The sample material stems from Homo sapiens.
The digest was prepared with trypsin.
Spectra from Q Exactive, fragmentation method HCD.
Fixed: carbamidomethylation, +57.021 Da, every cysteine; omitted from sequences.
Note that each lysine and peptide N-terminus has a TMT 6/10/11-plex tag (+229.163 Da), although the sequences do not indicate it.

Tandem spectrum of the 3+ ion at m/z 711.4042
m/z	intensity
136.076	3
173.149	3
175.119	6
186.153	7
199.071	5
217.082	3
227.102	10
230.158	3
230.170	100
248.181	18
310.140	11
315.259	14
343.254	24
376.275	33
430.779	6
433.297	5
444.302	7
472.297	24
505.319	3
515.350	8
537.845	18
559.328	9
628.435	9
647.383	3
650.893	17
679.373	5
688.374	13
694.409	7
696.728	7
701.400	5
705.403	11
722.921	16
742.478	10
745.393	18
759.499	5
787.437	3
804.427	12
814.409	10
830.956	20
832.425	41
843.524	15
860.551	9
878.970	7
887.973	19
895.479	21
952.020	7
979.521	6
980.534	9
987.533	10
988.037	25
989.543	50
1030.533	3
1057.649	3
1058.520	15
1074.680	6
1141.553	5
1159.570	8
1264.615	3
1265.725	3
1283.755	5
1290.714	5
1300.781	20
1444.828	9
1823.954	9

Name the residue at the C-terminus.
Lysine, written K.

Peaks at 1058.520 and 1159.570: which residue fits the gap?
That is a gap of 101.050, so it matches threonine (T) (residue mass 101.048).

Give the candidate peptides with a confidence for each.
LESEGSPETLTNLRK
Confidence: very high
Could also be: none

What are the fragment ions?
ion	m/z
internal-ES-H2O	199.071
internal-ES	217.082
internal-PE	227.102
whole tag	230.170
a1	315.259
b1	343.254
y1	376.275
y5++	430.779
a2	444.302
b2	472.297
y2-NH3	515.350
y7++	537.845
b3	559.328
y3-NH3	628.435
y9++	650.893
b4	688.374
y10++	694.409
precursor-H2O+++	705.403
y11++	722.921
y4-NH3	742.478
b5	745.393
y4	759.499
y12++	787.437
a6	804.427
b6-H2O	814.409
y13++	830.956
b6	832.425
y5-NH3	843.524
y5	860.551
b14++	878.970
y14++	895.479
y7-NH3	1057.649
b8	1058.520
y7	1074.680
b9-H2O	1141.553
b9	1159.570
y9-NH3	1283.755
y9	1300.781
y11	1444.828

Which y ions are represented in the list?
y1, y4, y5, y7, y9, y10, y11, y12, y13 and y14.

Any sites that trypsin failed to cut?
1 (after R14).

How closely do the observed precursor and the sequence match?
The theoretical m/z is 711.4036, which gives an error of +0.8 ppm.